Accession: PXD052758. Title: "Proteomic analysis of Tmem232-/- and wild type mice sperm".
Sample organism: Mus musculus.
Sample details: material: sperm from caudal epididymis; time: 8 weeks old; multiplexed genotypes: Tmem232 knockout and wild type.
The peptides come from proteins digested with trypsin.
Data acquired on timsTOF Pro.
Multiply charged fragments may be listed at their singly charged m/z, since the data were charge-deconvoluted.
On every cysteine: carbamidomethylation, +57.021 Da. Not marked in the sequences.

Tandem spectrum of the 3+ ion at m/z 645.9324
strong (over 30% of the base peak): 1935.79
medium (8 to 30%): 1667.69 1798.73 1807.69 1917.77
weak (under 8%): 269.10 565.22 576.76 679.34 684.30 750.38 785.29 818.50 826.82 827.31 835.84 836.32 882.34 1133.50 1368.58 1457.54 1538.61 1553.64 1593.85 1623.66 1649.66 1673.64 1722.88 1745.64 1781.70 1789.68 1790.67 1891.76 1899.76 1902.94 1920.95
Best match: HMNADTDYSIAEAAFNK, carrying a calcium ion in place of two protons (+37.947 Da) at an undetermined site [90%]
From protein: Maltose/maltodextrin-binding periplasmic protein (malE, P0AEX9)
Peak annotations: 1935.79 is p | 1798.73 is y16 | 1667.69 is y15 | 1649.66 is y15-H2O | 1781.70 is y16-NH3 | 1553.64 is y14 | 684.30 is y12^2 | 750.38 is y7 | 1789.68 is b16 | 679.34 is y6 | 269.10 is b2 | 1457.54 is b13